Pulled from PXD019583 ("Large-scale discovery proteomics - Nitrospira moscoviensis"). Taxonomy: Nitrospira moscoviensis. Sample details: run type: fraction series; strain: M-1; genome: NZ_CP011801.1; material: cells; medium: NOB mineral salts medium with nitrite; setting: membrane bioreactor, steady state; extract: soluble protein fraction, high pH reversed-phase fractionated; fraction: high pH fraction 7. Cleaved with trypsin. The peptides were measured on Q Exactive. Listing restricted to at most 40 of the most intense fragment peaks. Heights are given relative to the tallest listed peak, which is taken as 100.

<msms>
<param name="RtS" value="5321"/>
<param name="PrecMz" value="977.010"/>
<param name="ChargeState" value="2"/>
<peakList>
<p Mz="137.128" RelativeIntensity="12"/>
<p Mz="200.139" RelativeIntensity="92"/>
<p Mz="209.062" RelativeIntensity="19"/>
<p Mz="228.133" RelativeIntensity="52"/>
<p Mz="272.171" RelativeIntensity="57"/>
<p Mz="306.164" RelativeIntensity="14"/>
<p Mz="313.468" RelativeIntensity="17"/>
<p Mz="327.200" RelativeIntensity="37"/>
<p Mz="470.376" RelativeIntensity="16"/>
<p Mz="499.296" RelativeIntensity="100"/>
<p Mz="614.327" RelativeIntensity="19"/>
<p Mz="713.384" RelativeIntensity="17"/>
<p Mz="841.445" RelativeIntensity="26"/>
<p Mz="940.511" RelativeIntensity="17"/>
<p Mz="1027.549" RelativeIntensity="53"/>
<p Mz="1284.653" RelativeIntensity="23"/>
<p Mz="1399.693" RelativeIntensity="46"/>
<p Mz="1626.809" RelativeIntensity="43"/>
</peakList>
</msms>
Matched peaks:
m/z 272.171: y(2) +PR
m/z 499.296: y(5) +GAV
m/z 614.327: y(6) +D
m/z 713.384: y(7) +V
m/z 841.445: y(8) +Q
m/z 940.511: y(9) +V
m/z 1027.549: y(10) +S
m/z 1284.653: y(12) +AW
m/z 1399.693: y(13) +D
m/z 1626.809: y(16) +GGI
m/z 228.133: b(2) +NL
m/z 327.200: b(3) +V
m/z 200.139: a(2)
Top hit: NLVGGIDAWSVQVDGAVPR
Estimated confidence: 0.99
Modified residues: none | Formula: C86H137N25O27 | Monoisotopic mass: 1952.0116 Da | Matched intensity: 88% | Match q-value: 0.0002 | Observed mass: 1952.005 Da | Stretches of unproven order: N1-L2, G4-I6, A8-W9, G15-V17, P18-R19